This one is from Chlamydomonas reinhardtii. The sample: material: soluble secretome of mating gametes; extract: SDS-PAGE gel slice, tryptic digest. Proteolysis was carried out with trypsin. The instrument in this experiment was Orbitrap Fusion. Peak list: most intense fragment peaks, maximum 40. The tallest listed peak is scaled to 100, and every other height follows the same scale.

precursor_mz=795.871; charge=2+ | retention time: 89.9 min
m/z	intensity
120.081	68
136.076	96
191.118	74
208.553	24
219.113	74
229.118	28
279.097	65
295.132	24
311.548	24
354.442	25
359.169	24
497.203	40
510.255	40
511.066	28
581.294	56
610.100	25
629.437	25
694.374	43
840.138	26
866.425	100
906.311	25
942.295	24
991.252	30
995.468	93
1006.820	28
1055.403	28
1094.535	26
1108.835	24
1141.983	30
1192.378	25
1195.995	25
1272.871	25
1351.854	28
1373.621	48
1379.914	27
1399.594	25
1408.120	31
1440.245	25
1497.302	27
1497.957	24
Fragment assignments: {"y4": 510.255, "y5": 581.294, "y6": 694.374, "y8": 866.425, "y9": 995.468, "y10": 1094.535, "b2": 219.113, "b4": 497.203, "a2": 191.118, "int VE": 229.118, "int YD": 279.097, "immonium F": 120.081, "immonium Y": 136.076}
Likeliest peptide: FAYDVEGDIAAYEK
Confidence: 99%
Mods: none | Chemical formula: C73H103N15O25 | Theoretical neutral mass: 1589.7250 Da | Observed mass: 1589.727 Da